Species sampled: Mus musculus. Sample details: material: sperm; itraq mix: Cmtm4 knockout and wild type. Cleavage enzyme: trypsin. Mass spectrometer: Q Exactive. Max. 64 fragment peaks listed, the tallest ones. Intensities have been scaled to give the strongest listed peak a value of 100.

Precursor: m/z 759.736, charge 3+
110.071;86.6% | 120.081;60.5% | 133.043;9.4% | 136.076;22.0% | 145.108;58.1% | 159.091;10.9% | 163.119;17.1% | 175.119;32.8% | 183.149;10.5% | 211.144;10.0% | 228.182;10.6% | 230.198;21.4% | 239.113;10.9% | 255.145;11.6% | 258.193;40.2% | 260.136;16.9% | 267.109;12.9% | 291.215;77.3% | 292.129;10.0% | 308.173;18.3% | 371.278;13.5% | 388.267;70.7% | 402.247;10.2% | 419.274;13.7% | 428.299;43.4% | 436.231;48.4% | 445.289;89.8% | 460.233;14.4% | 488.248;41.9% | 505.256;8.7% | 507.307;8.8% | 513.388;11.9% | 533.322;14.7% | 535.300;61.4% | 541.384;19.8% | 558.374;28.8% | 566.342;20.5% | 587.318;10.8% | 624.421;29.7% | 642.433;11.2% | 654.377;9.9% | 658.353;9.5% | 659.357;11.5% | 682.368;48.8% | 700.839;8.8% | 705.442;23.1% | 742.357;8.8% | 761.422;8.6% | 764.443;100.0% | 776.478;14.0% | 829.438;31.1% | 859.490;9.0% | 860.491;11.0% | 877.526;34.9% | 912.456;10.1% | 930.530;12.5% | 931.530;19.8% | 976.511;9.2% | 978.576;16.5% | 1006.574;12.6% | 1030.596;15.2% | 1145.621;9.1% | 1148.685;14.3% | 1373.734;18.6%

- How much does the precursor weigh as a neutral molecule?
  With 1.00728 as the proton mass, (m/z − 1.00728) × 3 = 2276.186 Da.

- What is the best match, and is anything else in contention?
  - [iTRAQ4plex]-YQVFFFGTHETAFLGPK[iTRAQ4plex]: almost certain, 99%

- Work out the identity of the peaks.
  110.071	immonium H
120.081	immonium F
136.076	immonium Y
145.108	tag ion
239.113	int TH
267.109	int HE
291.215	y1
308.173	b1
388.267	y2
436.231	b2
445.289	y3
507.307	a3
535.300	b3
558.374	y4
654.377	a4
682.368	b4
700.839	b10++
705.442	y5
742.357	b11-H2O++
776.478	y6
829.438	b5
877.526	y7
976.511	b6
1006.574	y8

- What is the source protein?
  Hepatoma-derived growth factor (Hdgf, P51859), residues 45 to 61.